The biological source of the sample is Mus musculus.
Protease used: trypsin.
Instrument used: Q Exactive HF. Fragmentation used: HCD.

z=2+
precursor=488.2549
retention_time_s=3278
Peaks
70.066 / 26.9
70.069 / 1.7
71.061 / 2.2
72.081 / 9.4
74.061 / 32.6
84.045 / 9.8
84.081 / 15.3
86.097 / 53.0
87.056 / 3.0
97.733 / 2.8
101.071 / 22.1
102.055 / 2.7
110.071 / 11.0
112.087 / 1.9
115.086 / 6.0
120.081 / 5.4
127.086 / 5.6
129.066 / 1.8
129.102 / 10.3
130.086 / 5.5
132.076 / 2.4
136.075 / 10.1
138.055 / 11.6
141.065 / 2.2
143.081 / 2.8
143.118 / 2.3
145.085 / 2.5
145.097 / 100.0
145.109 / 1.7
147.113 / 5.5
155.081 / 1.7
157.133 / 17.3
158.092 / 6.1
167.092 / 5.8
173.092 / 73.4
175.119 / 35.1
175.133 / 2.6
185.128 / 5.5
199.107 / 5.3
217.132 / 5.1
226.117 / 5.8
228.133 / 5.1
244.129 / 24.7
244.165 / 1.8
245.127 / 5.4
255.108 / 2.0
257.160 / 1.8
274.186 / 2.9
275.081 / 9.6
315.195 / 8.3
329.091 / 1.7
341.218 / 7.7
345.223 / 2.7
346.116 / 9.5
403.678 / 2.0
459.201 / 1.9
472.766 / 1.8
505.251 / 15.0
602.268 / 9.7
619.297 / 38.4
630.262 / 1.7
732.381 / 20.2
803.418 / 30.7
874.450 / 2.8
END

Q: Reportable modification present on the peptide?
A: Yes, the peptide bears carbamidomethylation on C6.

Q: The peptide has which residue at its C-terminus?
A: R, that is, arginine.

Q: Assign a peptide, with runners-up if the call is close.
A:
- TAALNC(cam)AVR (confidence 0.99)

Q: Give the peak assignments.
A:
| m/z | ion |
|---|---|
| 72.081 | immonium V |
| 74.061 | a1 |
| 86.097 | immonium L/I |
| 87.056 | immonium N |
| 112.087 | immonium R-NH3 |
| 115.086 | int AA-CO |
| 143.081 | int AA |
| 145.097 | a2 |
| 155.081 | b2-H2O |
| 157.133 | int AL-CO |
| 158.092 | y1-NH3 |
| 173.092 | b2 |
| 175.119 | y1 |
| 185.128 | int AL |
| 226.117 | b3-H2O |
| 228.133 | int LN |
| 244.129 | b3 |
| 257.160 | y2-NH3 |
| 274.186 | y2 |
| 275.081 | int NC(cam) |
| 345.223 | y3 |
| 346.116 | int NC(cam)A |
| 459.201 | int ALNC(cam) |
| 505.251 | y4 |
| 602.268 | y5-NH3 |
| 619.297 | y5 |
| 732.381 | y6 |
| 803.418 | y7 |
| 874.450 | y8 |

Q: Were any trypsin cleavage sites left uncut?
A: No missed sites.